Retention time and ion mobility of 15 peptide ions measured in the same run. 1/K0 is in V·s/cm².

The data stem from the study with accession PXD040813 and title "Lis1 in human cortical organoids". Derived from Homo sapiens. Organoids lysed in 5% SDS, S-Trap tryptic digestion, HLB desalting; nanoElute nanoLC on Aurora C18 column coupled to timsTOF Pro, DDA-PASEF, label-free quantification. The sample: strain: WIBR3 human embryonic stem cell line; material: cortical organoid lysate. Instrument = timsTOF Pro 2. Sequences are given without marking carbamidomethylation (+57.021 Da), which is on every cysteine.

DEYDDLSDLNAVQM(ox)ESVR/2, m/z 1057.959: 57.8 min, 1/K0 1.147
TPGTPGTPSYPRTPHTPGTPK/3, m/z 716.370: 25.2 min, 1/K0 0.910
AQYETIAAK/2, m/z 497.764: 14.8 min, 1/K0 0.814
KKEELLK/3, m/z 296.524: 2.8 min, 1/K0 0.640
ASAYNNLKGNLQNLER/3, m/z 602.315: 38.8 min, 1/K0 0.804
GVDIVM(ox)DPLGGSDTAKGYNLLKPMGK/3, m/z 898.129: 61.0 min, 1/K0 1.076
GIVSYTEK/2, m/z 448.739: 17.5 min, 1/K0 0.761
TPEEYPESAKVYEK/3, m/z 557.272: 23.1 min, 1/K0 0.843
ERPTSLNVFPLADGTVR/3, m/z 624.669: 57.0 min, 1/K0 0.801
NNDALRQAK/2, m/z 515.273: 0.7 min, 1/K0 0.816
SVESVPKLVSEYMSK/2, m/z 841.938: 57.0 min, 1/K0 1.105
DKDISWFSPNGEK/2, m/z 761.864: 41.6 min, 1/K0 0.974
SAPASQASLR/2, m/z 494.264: 9.3 min, 1/K0 0.806
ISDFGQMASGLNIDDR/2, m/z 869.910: 58.3 min, 1/K0 1.053
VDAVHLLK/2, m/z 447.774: 27.7 min, 1/K0 0.807